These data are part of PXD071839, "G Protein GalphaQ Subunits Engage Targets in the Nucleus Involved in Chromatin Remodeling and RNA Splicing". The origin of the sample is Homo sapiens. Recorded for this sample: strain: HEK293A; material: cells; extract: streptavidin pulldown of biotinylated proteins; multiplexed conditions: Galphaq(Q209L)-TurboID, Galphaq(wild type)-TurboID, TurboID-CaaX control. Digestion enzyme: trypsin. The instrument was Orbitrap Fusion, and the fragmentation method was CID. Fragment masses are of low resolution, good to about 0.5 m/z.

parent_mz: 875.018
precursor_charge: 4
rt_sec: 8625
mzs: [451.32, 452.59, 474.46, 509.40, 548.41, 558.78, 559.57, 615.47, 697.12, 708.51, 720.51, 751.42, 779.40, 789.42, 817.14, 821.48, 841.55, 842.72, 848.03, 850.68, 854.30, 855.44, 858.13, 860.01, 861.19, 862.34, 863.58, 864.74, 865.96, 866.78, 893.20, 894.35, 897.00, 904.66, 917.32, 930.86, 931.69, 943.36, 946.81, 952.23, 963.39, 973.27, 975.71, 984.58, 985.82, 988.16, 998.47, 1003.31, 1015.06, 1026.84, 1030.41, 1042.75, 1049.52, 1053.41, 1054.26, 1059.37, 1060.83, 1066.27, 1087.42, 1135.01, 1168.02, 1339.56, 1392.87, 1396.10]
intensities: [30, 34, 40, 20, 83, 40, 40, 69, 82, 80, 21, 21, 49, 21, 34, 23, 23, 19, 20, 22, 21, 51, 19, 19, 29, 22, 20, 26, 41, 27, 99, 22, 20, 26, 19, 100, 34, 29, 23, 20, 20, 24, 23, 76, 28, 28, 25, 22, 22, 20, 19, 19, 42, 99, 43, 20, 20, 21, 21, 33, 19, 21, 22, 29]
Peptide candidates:
1. (tmtpro)-FLPGQGLVLYPQIGDK(tmtpro)LDIIC(cam)PK(tmtpro) - very high, 99%
Mods: a TMTpro tag on the N-terminus, a TMTpro tag on K16, carbamidomethylation on C21 and a TMTpro tag on K23
Molecular formula: C145[13C]21H269N31[15N]6O41S
Share of listed intensity explained: 23%
Backbone bonds with an ion: 10 of 22
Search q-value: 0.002
Protein match: Ephrin-B2 (EFNB2, P52799)
Neutral mass: 3496.043 Da
Fragment ions:
| m/z | ion |
|---|---|
| 1053.41 | y13++ |
| 548.41 | y2 |
| 708.51 | y3 |
| 1049.52 | y6 |
| 865.96 | b13++ |
| 1135.01 | y14++ |
| 451.32 | y1 |
| 904.66 | b6 |
| 821.48 | y4 |
| 1392.87 | b10 |
| 952.23 | b15++ |